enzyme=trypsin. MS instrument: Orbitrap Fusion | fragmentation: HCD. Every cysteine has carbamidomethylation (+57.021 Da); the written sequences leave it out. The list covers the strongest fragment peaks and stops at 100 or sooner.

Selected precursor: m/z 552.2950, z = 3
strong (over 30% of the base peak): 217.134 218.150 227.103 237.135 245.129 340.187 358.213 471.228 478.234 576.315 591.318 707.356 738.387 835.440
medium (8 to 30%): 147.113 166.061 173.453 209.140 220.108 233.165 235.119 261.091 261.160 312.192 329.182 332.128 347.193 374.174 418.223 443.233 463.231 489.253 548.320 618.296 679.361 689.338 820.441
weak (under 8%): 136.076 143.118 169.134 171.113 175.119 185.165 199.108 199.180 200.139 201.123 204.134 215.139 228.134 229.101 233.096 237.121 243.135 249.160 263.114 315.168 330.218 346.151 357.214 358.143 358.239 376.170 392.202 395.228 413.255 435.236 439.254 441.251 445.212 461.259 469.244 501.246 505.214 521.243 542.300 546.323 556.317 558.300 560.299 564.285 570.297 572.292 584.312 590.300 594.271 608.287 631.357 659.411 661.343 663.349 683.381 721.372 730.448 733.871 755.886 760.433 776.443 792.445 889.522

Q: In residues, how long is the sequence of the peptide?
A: 14 residues in total.

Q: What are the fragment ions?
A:
340.19  internal PEI
245.13  internal PF
835.44  y7
576.32  b5
707.36  b6
237.14  b2
217.13  internal PF-CO
358.21  internal IPF
471.23  internal PEIM
738.39  y6
591.32  y5
218.15  y2
478.23  y4
227.10  internal PE
463.23  b4
418.22  y7++
329.18  y3-H2O
147.11  y1
374.17  internal EIM
347.19  y3
618.30  internal PFIME
261.09  internal ME
548.32  a5
679.36  a6
332.13  internal MEA
233.17  internal FI-CO
261.16  internal FI
489.25  internal MIPF
689.34  b6-H2O
820.44  b7
209.14  a2
235.12  internal HP
584.31  internal PEIMI
200.14  y2-H2O
199.11  internal PE-CO
445.21  internal IMEA
215.14  internal EI-CO
521.24  internal FIME
201.12  y2-NH3
558.30  b5-H2O
661.34  y11++
392.20  internal FIM
792.45  a7
233.10  internal ME-CO
435.24  a4
243.14  internal EI

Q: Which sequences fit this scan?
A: VHPEIMIPFIMEAK (0.99)

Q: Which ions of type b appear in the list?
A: b2, b4, b5, b6 and b7.

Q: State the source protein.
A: Pyruvate, phosphate dikinase (ppdK, D5RDT8), residues 675 to 688.